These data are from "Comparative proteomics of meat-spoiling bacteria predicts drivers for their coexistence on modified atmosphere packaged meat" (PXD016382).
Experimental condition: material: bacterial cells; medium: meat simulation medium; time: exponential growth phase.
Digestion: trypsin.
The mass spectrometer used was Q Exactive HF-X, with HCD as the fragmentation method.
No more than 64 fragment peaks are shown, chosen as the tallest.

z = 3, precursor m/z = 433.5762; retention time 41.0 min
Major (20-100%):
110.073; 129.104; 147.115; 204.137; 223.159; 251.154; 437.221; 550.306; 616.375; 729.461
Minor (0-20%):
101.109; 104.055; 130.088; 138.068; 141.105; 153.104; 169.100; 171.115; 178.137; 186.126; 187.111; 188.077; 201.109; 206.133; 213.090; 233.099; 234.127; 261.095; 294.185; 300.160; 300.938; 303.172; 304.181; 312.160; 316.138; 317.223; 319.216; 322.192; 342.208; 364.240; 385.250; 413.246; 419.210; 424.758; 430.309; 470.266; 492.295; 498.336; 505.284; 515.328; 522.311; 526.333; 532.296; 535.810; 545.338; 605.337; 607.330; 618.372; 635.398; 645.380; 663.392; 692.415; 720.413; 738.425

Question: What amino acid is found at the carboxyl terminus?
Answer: K, that is, lysine.

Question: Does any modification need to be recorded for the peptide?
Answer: No reportable modification.

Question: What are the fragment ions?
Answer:
147.115 → y(1) +K
204.137 → y(2) +G
317.223 → y(3) +L
515.328 → y(5) +PT
492.295 → y(9)²⁺
535.810 → y(10)²⁺ +S
316.138 → b(3) +PMS
129.104 → y(1)-H2O
130.088 → y(1)-NH3
186.126 → y(2)-H2O
187.111 → y(2)-NH3
201.109 → a(2)
101.109 → immonium K
104.055 → immonium M

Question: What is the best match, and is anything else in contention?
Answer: PMSPWGKPTLGK
Chance of being right: 99%

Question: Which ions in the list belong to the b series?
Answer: b3.

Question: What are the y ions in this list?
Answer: y1, y2, y3, y5, y9 and y10.

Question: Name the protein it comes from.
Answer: Large ribosomal subunit protein uL2 (rplB, A0A1D2JV97, Brochothrix thermosphacta), residues 247 to 258.